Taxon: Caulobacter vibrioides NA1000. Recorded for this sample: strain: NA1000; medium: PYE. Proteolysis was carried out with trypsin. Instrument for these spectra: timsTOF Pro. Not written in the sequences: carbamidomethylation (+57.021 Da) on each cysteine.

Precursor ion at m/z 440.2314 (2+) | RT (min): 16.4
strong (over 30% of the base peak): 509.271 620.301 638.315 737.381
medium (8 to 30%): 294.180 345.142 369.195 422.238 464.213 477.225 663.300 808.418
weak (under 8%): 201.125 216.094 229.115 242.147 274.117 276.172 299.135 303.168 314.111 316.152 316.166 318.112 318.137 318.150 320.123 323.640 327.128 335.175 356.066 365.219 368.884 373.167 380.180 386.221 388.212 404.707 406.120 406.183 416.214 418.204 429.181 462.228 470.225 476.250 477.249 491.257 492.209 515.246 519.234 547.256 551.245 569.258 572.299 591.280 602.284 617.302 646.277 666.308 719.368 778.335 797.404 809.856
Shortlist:
1) AAVESGAFK (confident, 99%)
PTMs: none; Formula: C39H62N10O13; Theoretical neutral mass: 878.4498 Da; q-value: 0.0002; From protein: Acetyl-CoA acetyltransferase (CCNA_00938, A0A0H3C4Z7); Taxon: Caulobacter vibrioides
Annotated peaks:
m/z 242.147: b(3)
m/z 276.172: y(2)-H2O
m/z 294.180: y(2)
m/z 316.152: int. VES
m/z 345.142: int. ESGA
m/z 365.219: y(3)
m/z 369.195: y(7)²⁺
m/z 404.707: y(8)²⁺
m/z 422.238: y(4)
m/z 491.257: y(5)-H2O
m/z 509.271: y(5)
m/z 515.246: b(6)
m/z 620.301: y(6)-H2O
m/z 638.315: y(6)
m/z 719.368: y(7)-H2O
m/z 737.381: y(7)
m/z 808.418: y(8)